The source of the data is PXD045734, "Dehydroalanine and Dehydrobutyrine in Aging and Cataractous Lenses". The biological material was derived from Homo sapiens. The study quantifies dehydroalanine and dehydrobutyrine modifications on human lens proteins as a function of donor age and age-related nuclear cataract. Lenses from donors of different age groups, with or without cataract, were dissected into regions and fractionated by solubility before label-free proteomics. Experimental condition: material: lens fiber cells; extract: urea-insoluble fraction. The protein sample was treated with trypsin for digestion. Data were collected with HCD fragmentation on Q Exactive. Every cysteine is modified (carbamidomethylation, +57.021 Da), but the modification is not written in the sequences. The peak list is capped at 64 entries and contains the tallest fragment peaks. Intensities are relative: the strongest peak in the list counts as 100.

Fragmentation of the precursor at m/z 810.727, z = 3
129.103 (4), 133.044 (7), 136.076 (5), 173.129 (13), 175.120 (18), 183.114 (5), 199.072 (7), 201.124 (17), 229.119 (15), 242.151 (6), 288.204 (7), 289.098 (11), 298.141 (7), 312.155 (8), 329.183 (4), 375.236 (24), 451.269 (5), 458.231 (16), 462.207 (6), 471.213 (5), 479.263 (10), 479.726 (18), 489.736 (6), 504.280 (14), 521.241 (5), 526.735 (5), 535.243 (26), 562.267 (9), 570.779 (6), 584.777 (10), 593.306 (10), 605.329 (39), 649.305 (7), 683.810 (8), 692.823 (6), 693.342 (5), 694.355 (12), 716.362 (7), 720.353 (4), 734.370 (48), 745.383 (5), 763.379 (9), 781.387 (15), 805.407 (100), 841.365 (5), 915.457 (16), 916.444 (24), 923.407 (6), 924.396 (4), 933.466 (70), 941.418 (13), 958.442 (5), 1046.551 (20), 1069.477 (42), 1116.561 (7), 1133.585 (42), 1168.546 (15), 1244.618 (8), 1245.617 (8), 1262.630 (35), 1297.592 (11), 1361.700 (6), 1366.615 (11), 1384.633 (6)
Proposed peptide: VELHNTSCQVQ(+0.98)SLQAETESLR
Chance of being right: 99%
Elemental formula: C99H164N30O39S; Theoretical neutral mass: 2429.1493 Da; Bonds covered: 18 of 20; Protein: Phakinin (BFSP2, Q13515)
Peak annotations:
129.103 4 unassigned
133.044 7 Imm-C(cam)
136.076 5 unassigned
173.129 13 unassigned
175.120 18 y_1
183.114 5 unassigned
199.072 7 unassigned
201.124 17 a_2
229.119 15 b_2
242.151 6 LQ internal
288.204 7 y_2
289.098 11 CQ internal
298.141 7 unassigned
312.155 8 unassigned
329.183 4 SLQ internal
375.236 24 y_3
451.269 5 a_4
458.231 16 y_8-H2O 2+
462.207 6 b_8-H2O 2+
471.213 5 b_8 2+
479.263 10 b_4
479.726 18 unassigned
489.736 6 unassigned
504.280 14 y_4
521.241 5 unassigned
526.735 5 b_9-NH3 2+
535.243 26 b_9 2+
562.267 9 unassigned
570.779 6 unassigned
584.777 10 b_10 2+
593.306 10 b_5
605.329 39 y_5
649.305 7 unassigned
683.810 8 b_12-H2O 2+
692.823 6 unassigned
693.342 5 unassigned
694.355 12 b_6
716.362 7 y_6-H2O
720.353 4 unassigned
734.370 48 y_6
745.383 5 y_13 2+
763.379 9 b_7-H2O
781.387 15 b_7
805.407 100 y_7
841.365 5 unassigned
915.457 16 y_8-H2O
916.444 24 y_8-NH3
923.407 6 b_8-H2O
924.396 4 b_8-NH3
933.466 70 y_8
941.418 13 b_8
958.442 5 unassigned
1046.551 20 y_9
1069.477 42 b_9
1116.561 7 y_10-NH3
1133.585 42 y_10
1168.546 15 b_10
1244.618 8 y_11-H2O
1245.617 8 y_11-H2O iso1
1262.630 35 y_11
1297.592 11 b_11
1361.700 6 y_12
1366.615 11 b_12-H2O
1384.633 6 b_12